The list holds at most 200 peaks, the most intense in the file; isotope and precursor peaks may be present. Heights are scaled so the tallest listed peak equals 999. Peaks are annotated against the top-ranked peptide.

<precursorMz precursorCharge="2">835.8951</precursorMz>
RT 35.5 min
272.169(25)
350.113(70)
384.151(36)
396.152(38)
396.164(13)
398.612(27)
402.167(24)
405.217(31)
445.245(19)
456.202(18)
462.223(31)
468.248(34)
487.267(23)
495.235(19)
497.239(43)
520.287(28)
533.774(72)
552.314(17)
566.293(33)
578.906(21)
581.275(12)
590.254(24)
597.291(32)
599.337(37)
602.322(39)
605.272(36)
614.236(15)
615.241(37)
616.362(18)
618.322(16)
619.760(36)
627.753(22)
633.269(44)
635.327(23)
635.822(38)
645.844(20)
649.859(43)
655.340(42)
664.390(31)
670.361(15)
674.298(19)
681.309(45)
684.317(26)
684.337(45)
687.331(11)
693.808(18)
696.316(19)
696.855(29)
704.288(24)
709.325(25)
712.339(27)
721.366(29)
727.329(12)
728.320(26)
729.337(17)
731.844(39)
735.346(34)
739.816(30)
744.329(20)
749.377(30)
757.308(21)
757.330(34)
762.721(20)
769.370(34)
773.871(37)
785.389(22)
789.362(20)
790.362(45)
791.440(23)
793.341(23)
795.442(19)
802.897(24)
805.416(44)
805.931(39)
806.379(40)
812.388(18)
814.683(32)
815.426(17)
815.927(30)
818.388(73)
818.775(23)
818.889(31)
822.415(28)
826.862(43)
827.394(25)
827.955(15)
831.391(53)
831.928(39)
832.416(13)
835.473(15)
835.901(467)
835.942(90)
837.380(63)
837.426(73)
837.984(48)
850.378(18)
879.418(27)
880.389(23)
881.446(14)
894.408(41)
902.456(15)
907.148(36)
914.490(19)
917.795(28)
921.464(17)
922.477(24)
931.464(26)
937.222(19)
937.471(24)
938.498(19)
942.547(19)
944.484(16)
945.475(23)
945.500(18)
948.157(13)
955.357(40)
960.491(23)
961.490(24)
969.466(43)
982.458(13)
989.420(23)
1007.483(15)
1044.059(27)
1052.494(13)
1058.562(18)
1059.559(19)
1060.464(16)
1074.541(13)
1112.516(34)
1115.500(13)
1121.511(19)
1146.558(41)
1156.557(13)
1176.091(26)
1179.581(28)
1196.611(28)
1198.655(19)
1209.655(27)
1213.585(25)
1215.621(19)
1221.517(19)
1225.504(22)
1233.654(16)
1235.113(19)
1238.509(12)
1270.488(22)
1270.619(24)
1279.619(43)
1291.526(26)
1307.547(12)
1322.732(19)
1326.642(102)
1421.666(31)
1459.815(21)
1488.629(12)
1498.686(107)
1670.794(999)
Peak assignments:
ion	m/z
y5+	684.317
y6+	831.391
y7+	944.484
y10++	635.327
y11+	1326.642
y13+	1498.686
b5+	402.167
b7+	614.236
b8+	727.329
y8-H2O++	520.287
y12-H2O++	712.339
b5-H2O+	384.151
b8-H2O+	709.325
b9-H2O+	822.415
b10-H2O+	969.466
p-NH3++	827.394
p++	835.901
p+	1670.794
Peptide: ATGDGPDIIFWAHDR [0.35]; something else [0.65]
Measured neutral mass: 1669.776 Da

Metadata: Organisms in this study: Saccharomyces cerevisiae and Escherichia coli str. K-12 substr. W3110. The study develops a workflow to enrich newly synthesised proteins labelled by BONCAT (azidohomoalanine) using click chemistry and streptavidin affinity capture for metaproteomics. It was tested on a mixture of AHA-labelled E. coli shifted from glucose to lactose and unlabelled yeast. It was then applied to a laboratory biogas reactor community shifted from glucose to ethanol. Sample conditions: extract: newly synthesised protein eluate (amino acid-blocked streptavidin beads). Digested with trypsin. The measurements were made on Bruker Daltonics timsTOF series.